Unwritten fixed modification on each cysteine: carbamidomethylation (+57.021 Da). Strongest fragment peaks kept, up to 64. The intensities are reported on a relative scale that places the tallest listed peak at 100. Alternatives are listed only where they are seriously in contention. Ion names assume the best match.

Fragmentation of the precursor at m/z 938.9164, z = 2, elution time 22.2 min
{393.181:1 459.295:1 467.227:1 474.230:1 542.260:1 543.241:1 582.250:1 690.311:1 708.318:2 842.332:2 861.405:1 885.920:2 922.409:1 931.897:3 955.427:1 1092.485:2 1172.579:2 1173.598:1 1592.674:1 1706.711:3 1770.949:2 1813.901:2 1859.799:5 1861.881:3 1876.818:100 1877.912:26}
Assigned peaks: 1876.82 prec; 1706.71 y13; 842.33 y6; 1092.49 y8; 955.43 y7; 922.41 b8; 1592.67 y12; 542.26 b5; 467.23 y3; 582.25 y4
Candidate sequences:
* AVNQENEHLMEDYER (0.90)
Modifications: none
Precursor mass error: +6.7 ppm
Intensity explained: 68%
Bond coverage: 8 of 14
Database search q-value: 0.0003
Protein match: Alpha-actinin-4 (Actn4, P57780)
Position in protein: 287-301
Precursor neutral mass: 1875.818 Da
Order not shown by the fragments: A1-V2, Q4-E5, N6-E7, M10-E11, Y13-R15

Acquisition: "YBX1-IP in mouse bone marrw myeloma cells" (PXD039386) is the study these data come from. The sample was obtained from Mus musculus. Proteins were proteolysed with trypsin. Acquired on Q Exactive HF with CID.